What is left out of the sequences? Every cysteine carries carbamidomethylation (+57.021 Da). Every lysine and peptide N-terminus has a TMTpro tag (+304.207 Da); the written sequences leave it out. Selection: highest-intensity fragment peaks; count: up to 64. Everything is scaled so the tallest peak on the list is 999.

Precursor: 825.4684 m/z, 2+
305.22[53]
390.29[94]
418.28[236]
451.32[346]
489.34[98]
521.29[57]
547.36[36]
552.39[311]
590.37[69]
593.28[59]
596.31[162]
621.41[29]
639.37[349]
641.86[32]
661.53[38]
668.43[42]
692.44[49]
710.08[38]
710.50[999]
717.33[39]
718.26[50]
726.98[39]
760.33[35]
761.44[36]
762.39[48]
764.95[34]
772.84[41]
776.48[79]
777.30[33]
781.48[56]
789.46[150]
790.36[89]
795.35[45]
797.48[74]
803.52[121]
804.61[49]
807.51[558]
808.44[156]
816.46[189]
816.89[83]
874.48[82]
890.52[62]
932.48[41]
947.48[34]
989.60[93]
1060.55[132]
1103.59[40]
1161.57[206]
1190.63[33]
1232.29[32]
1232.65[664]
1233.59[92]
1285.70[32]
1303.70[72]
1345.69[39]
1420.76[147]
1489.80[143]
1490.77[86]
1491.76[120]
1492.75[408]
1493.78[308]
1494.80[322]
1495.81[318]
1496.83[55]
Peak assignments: a1 (390.29), b1 (418.28), b2 (489.34), y5 (547.36), b3 (590.37), y7 (760.33), b4 (776.48), b4 M+1 (777.30), precursor-H2O^2 (816.46), y8 (874.48), b5 (890.52), b6 (989.60), y9 (1060.55), b7 (1103.59), y10 (1161.57), b8 (1190.63), y11 (1232.65), y11 M+1 (1233.59), b9-H2O (1285.70), b9 (1303.70)
Best hit: IATWNVNSITAR
Estimated confidence: near certain
Mods: only the fixed ones
Molecular formula: C67[13C]7H121N19[15N]2O21
Monoisotopic mass: 1648.9221 Da
Mass error: +0.1 ppm
Explained intensity: 27%
Bond coverage: 9 of 11
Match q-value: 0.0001
Protein match: Exodeoxyribonuclease III (KY5_6655, A0A291QJP9)
Residues: 3-14
Order not fixed by the main ion series: T10-R12

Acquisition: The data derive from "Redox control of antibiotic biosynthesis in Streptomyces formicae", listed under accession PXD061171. Species sampled: Streptomyces formicae. Conditions of this sample: material: whole-cell biomass; medium: SFM agar; time: 5 days growth. The enzyme used for digestion was trypsin. These are CID spectra acquired on Orbitrap Eclipse. Fragment tolerance: 0.5 m/z.